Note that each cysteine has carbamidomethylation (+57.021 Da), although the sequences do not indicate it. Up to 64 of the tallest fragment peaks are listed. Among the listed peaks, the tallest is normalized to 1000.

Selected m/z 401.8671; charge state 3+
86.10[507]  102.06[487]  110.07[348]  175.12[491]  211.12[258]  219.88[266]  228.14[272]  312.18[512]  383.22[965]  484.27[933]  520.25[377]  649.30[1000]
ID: ARYEEATAHR 0.99
PTMs: none; Molecular formula: C50H78N18O17; Theoretical neutral mass: 1202.5792 Da; Precursor mass error: +0.2 ppm; Bond coverage: 7 of 9; Order not fixed by the main ion series: A1-R2, Y3-E4
Fragment ions:
86.10[507][unknown]  102.06[487][imm(E)]  110.07[348][imm(H)]  175.12[491][y1]  211.12[258][b2-NH3]  219.88[266][unknown]  228.14[272][b2]  312.18[512][y2]  383.22[965][y3]  484.27[933][y4]  520.25[377][b4]  649.30[1000][b5]

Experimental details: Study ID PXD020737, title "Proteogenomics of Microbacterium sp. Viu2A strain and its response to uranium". The origin of the sample is Microbacterium sp. Sample conditions: strain: Viu2A. Cleaved with trypsin. Source instrument: Q Exactive HF.